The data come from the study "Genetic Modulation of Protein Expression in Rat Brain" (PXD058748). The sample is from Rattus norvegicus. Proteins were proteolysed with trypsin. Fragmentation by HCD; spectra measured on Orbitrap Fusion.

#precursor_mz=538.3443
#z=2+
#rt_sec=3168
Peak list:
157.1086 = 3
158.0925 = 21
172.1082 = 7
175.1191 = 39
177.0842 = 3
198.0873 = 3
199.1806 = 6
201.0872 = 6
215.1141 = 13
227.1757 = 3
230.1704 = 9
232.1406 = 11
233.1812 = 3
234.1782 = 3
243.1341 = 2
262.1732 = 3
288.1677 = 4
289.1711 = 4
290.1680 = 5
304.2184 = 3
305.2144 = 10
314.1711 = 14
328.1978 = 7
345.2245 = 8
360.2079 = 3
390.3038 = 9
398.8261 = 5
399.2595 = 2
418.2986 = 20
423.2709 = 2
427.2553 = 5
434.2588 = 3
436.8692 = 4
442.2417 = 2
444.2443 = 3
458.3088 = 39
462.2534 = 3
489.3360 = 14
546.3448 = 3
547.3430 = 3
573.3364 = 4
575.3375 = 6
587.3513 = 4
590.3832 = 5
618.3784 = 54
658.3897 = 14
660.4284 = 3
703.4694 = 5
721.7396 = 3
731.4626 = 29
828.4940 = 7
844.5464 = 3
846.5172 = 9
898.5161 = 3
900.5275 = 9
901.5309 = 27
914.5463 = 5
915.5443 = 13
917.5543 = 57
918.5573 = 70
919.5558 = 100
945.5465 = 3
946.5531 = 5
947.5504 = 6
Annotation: 157.1086 (y_1-H2O), 158.0925 (y_1-NH3), 175.1191 (y_1), 215.1141 (y_2-NH3), 232.1406 (y_2), 305.2144 (intact tag), 314.1711 (int. AEL), 328.1978 (y_3-NH3), 345.2245 (y_3), 390.3038 (a_1), 418.2986 (b_1), 427.2553 (int. AELI), 458.3088 (y_4), 489.3360 (b_2), 587.3513 (y_5), 590.3832 (a_3), 618.3784 (b_3), 658.3897 (y_6), 703.4694 (a_4), 731.4626 (b_4), 844.5464 (b_5)
First choice: [TMTpro]-LAELIGR, probability 98%
Monoisotopic mass: 1074.6722 Da | Error: +1.7 ppm | Intensity explained: 43% | Protein match: N-terminal EF-hand calcium-binding protein 2 (Necab2, F1LQY6) | Order not shown by the fragments: none